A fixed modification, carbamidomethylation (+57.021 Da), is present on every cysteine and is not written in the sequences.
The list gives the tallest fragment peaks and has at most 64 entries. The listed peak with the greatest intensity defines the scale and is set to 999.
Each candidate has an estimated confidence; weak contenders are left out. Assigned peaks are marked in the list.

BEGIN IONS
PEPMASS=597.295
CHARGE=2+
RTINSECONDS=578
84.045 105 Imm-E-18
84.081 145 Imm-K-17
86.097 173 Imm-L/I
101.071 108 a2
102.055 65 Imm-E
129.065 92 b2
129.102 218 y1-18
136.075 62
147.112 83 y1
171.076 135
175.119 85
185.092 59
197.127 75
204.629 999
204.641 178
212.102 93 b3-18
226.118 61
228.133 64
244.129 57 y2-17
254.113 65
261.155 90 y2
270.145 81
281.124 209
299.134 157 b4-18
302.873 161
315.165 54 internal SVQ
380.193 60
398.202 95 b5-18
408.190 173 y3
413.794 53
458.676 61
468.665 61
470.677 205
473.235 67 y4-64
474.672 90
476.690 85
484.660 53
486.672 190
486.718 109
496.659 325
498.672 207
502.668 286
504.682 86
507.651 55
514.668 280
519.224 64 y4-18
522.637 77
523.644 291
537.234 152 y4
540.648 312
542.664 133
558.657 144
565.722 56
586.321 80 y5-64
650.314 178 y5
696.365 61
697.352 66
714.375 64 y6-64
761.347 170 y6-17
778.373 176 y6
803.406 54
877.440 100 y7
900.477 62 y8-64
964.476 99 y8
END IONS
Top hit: GATSVQIEM(ox)NK (99%)
Modifications: oxidation on M9 | Bond coverage: 9 of 10 | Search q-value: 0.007 | Peptide ends: one end was not made by the enzyme | Stretches of unproven order: G1-A2

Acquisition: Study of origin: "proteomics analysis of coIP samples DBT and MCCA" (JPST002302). The sample material stems from Mus musculus. The sample: treatment: IgG control pull-down. The proteins were cleaved with trypsin. Fragmentation: HCD; instrument: Q Exactive.